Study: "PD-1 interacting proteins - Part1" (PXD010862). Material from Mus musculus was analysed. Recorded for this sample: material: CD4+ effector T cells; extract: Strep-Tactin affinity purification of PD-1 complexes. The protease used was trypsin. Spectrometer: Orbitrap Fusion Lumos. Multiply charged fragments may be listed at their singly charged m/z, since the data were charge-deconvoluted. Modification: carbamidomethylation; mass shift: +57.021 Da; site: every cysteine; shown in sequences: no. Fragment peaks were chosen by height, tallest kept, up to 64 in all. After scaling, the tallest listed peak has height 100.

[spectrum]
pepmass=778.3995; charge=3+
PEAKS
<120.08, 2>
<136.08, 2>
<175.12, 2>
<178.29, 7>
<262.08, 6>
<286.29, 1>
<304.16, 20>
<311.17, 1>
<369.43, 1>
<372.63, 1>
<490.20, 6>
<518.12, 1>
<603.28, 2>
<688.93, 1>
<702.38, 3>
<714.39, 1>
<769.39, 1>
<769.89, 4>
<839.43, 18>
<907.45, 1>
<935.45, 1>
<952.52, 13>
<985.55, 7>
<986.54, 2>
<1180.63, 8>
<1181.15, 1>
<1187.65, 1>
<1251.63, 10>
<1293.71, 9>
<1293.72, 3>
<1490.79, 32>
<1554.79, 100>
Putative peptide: LESSKAYNM(+15.99)LDIIHAVIDER (90%)
Modified residues: oxidation on M9
Intensity explained: 79%
Bonds covered: 8 of 19
Cleavage: one end was not made by the enzyme
Fragment annotation: 1554.79 = y13 | 1490.79 = y13-CH4SO | 304.16 = y2 | 839.43 = y7 | 952.52 = y8 | 1180.63 = y10 | 490.20 = NM(+15.99)LD internal | 262.08 = NM(+15.99) internal | 1293.72 = y11 | 702.38 = y6 | 136.08 = imm. Y | 175.12 = y1 | 769.39 = y13-NH3²⁺